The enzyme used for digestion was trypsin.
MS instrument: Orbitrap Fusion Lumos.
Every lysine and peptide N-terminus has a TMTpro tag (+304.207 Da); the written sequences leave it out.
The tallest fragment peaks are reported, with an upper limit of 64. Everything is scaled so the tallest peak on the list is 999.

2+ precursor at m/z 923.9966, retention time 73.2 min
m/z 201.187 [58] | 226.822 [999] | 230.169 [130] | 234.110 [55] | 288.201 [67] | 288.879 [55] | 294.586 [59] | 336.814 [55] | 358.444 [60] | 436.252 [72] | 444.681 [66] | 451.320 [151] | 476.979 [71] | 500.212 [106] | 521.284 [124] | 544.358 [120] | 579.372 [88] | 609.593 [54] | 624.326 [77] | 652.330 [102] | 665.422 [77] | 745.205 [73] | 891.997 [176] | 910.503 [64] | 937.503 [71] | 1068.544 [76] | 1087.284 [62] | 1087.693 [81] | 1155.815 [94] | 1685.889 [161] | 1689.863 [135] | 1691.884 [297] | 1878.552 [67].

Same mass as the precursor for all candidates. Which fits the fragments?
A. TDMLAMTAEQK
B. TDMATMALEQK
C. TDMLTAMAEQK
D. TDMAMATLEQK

TDMLTAMAEQK, labeled C.

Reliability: 99%
What each peak is:
| m/z | ion |
|---|---|
| 451.32 | y1 |
| 579.37 | y2 |
| 910.50 | y5 |
| 521.28 | b2 |
| 652.33 | b3 |
| 937.50 | b6 |
| 1068.54 | b7 |
| 624.33 | a3 |